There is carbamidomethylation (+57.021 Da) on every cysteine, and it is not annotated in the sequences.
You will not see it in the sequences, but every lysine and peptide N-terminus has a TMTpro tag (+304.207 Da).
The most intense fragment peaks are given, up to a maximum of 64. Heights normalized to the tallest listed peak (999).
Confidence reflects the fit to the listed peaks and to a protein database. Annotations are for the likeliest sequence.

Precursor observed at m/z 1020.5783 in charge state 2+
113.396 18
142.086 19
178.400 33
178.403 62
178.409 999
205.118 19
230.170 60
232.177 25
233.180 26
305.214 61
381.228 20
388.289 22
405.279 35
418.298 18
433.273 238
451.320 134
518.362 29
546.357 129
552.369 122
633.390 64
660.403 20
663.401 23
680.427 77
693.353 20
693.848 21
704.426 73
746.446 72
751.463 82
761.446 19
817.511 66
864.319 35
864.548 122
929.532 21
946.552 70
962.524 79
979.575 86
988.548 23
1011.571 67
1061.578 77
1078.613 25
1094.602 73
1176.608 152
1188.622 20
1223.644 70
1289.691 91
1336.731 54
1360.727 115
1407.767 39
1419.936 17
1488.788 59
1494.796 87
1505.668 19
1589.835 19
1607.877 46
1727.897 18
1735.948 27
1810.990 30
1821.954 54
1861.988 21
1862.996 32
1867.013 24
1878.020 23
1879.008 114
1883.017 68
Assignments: y1+ = 451.32, y2+ = 552.37, y3+ = 680.43, y4+ = 751.46, y5+ = 864.55, y6+ = 979.58, y7+ = 1094.60, y8+ = 1223.64, y9+ = 1336.73, y10+ = 1407.77, y11+ = 1494.80, y12+ = 1607.88, b1+ = 433.27, b2+ = 546.36, b3+ = 633.39, b4+ = 704.43, b5+ = 817.51, b6+ = 946.55, b7+ = 1061.58, b8+ = 1176.61, b9+ = 1289.69, b10+ = 1360.73, b11+ = 1488.79, b12+ = 1589.84, y3-NH3+ = 663.40, b6-NH3+ = 929.53, a1+ = 405.28, a2+ = 518.36, precursor-H2O++ = 1011.57, cleaved tag = 305.21
Rank 1: QISALEDDLAQTK - 0.99
Modifications: only the fixed ones; Formula: C76[13C]14H152N18[15N]4O30; Monoisotopic mass: 2039.1396 Da; Error: +1.2 ppm; Share of listed intensity explained: 53%; Measured neutral mass: 2039.142 Da; Order not shown by the fragments: none

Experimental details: This sample is of Homo sapiens origin. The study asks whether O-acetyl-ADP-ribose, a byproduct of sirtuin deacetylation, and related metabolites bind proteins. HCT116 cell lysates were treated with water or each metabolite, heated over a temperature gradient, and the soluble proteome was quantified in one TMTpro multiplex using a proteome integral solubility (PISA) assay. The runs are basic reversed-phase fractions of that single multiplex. The sample: strain: HCT116; material: cell lysate; extract: soluble fraction after 48-58 °C heat gradient; multiplexed treatments: water control, O-acetyl-ADP-ribose, ADP-ribose, nicotinamide, NAD, AMP (1 mM each). Proteolysis: trypsin. Mass spectrometer Orbitrap Fusion Lumos, fragmentation HCD.